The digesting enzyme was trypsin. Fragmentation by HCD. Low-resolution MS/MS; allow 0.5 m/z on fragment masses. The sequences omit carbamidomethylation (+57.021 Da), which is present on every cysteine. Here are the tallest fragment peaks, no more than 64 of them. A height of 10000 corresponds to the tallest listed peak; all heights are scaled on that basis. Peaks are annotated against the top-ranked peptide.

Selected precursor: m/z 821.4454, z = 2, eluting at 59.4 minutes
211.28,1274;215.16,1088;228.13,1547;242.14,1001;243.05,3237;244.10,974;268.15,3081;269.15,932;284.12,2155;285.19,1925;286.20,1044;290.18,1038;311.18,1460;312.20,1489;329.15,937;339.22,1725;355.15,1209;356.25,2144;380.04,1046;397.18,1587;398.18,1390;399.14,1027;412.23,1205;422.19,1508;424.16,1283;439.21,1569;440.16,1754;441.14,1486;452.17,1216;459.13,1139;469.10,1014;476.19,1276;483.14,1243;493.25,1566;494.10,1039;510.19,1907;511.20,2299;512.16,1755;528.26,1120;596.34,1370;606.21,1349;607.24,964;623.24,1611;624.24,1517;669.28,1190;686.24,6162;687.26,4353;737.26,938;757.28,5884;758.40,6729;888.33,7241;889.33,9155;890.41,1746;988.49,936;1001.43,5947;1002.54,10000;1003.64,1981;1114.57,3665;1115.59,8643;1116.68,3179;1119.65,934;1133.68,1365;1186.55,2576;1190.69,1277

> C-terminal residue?
It is arginine (R).

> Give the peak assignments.
290.18 is y2 +DR, 476.19 is y3 +W, 686.24 is y5 +PI, 757.28 is y6 +A, 888.33 is y7 +M, 1001.43 is y8 +L, 1114.57 is y9 +L, 528.26 is b6, 459.13 is y3-17, 669.28 is y5-17, 268.15 is b3-18, 439.21 is b5-18, 440.16 is b5-17, 510.19 is b6-18, 511.20 is b6-17, 623.24 is b7-18, 737.26 is b8-17

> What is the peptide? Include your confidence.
{"ATLNGALLMAPIWDR": "99%"}

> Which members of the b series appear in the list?
b6.

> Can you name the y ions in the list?
y2, y3, y5, y6, y7, y8 and y9.